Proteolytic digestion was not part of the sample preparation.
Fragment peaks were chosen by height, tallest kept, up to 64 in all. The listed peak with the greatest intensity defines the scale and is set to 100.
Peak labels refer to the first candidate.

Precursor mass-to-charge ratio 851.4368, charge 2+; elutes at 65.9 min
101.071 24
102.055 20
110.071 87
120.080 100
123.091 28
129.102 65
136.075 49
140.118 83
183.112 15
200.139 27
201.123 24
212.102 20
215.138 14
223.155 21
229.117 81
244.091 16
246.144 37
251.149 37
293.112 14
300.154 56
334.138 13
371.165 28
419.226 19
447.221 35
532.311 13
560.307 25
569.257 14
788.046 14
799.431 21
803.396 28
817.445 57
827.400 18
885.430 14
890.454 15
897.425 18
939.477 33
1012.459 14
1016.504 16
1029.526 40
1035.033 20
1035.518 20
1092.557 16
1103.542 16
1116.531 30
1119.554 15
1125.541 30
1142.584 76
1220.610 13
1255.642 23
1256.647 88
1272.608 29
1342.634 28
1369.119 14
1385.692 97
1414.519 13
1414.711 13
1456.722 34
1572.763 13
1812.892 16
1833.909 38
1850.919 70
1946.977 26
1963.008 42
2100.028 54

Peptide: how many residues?
15 residues in total.

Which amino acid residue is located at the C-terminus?
Leucine or isoleucine (L/I)

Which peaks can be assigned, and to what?
246.144  y2
885.430  y8
1142.584  y10
1255.642  y11
229.117  b2
300.154  b3
447.221  b4
560.307  b5
817.445  b7
1029.526  b9
1256.647  b11
1385.692  b12
1456.722  b13
1125.541  y10-NH3
799.431  b7-H2O
201.123  a2
419.226  a4
532.311  a5
244.091  int NE
334.138  int DAF
569.257  int PDLNE
102.055  E immonium
120.080  F immonium

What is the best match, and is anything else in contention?
LDAFLKEPDLNEANL, 99%

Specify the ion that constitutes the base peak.
m/z 120.080 corresponds to F immonium, i.e. the immonium ion of phenylalanine.

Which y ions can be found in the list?
y2, y8, y10 and y11.

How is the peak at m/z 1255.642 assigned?
It is y11 at m/z 1255.642: the last 11 residues (LKEPDLNEANL), charge 1+.

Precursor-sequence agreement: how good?
-1.8 ppm, based on a calculated m/z of 851.4383.